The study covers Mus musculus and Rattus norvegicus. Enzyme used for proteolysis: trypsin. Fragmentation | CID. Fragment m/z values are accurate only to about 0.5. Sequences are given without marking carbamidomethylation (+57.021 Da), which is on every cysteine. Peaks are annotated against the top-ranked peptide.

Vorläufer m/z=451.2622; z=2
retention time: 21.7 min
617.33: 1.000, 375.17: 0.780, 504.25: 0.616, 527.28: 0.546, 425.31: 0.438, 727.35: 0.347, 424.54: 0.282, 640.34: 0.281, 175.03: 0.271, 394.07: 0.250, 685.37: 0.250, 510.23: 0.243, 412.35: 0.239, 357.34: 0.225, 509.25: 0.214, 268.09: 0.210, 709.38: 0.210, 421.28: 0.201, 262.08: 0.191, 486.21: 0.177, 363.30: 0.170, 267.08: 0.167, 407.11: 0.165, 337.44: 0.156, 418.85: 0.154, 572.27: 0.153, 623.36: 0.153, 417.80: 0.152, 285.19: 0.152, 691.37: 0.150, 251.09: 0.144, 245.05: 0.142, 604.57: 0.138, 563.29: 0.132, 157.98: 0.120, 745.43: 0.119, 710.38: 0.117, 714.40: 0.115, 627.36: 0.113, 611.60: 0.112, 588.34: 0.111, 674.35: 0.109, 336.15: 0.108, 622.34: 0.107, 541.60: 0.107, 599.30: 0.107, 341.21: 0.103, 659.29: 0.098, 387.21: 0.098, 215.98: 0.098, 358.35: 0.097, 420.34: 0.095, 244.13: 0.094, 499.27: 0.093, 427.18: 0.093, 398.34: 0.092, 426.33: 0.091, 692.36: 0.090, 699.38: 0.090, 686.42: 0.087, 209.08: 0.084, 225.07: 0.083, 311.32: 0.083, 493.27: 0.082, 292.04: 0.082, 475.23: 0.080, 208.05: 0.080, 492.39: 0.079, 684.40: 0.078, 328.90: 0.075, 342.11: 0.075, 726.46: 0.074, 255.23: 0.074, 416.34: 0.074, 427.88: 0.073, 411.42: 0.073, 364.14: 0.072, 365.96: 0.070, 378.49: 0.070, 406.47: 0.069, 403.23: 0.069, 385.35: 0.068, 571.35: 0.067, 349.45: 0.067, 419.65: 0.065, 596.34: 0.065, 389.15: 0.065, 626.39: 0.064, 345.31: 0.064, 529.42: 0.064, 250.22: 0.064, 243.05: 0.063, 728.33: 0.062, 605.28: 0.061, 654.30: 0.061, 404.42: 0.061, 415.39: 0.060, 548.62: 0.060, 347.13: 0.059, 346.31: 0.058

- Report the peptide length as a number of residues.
  7 amino acid residues.

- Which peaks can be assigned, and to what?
  175.03 (y1 +R) | 262.08 (y2 +S) | 375.17 (y3 +I) | 504.25 (y4 +E) | 617.33 (y5 +I) | 285.19 (b2 +QR) | 398.34 (b3 +I) | 527.28 (b4 +E) | 640.34 (b5 +I) | 727.35 (b6 +S) | 245.05 (y2-NH3) | 486.21 (y4-H2O) | 599.30 (y5-H2O) | 267.08 (b2-H2O) | 268.09 (b2-NH3) | 509.25 (b4-H2O) | 510.23 (b4-NH3) | 622.34 (b5-H2O) | 709.38 (b6-H2O) | 728.33 (b6 M+1)

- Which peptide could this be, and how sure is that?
  QRIEISR [very high]